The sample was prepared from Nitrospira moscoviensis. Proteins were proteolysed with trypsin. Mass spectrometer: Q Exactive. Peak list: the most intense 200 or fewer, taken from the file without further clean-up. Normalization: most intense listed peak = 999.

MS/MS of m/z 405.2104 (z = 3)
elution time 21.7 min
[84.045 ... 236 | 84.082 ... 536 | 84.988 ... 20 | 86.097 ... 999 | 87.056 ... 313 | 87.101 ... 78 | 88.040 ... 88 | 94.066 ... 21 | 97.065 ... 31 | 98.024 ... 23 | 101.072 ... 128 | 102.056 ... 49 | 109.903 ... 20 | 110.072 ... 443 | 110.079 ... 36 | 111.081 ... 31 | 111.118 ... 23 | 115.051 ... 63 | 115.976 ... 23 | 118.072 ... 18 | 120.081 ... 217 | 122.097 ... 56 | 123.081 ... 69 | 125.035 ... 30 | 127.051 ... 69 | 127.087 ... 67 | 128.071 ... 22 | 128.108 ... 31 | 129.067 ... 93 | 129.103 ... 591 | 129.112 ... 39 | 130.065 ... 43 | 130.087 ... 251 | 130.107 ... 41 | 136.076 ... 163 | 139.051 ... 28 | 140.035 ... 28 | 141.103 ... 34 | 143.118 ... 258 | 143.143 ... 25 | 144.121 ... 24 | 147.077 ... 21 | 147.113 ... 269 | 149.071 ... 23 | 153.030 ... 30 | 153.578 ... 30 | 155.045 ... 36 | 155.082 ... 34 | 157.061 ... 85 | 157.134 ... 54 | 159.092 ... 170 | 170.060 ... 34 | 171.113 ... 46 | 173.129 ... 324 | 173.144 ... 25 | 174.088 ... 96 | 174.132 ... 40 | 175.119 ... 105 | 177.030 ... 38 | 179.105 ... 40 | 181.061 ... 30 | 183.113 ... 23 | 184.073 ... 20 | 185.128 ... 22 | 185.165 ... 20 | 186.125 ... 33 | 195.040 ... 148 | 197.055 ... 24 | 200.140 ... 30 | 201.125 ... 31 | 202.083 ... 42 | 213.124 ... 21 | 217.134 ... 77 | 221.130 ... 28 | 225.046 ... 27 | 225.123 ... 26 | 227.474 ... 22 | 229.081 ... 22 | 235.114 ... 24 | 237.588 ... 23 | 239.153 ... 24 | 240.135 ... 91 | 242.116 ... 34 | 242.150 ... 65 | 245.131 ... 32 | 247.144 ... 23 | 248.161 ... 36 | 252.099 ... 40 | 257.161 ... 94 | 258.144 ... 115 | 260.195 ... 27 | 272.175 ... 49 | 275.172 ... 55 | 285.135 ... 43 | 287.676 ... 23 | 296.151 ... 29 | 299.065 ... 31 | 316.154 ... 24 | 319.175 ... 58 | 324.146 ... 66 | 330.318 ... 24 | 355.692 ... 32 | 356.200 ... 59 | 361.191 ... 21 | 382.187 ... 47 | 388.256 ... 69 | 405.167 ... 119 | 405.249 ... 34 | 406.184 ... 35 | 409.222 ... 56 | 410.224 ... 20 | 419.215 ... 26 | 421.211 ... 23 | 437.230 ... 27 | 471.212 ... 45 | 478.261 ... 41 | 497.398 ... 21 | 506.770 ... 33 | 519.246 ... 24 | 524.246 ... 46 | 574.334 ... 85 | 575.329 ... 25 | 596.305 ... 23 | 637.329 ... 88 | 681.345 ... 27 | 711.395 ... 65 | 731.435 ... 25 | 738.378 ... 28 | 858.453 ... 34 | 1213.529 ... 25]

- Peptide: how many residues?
  Peptide length = 10 residues.

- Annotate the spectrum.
  147.113 y1; 275.172 y2; 388.256 y3; 574.334 y4; 711.395 y5; 356.200 y5++; 478.261 y7++; 319.175 y7+++; 506.770 y8++; 202.083 b2; 129.103 y1-H2O; 130.087 y1-NH3; 257.161 y2-H2O; 258.144 y2-NH3; 184.073 b2-H2O; 87.056 a1; 174.088 a2; 382.187 internal PFH; 437.230 internal HWL; 471.212 internal FHW; 84.045 imm(Q-NH3); 84.082 imm(K-NH3); 86.097 imm(L/I); 101.072 imm(Q); 110.072 imm(H); 120.081 imm(F); 159.092 imm(W); 87.101 imm(L/I) isotope

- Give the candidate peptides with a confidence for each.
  {"NSGPFHWLQK": "99%"}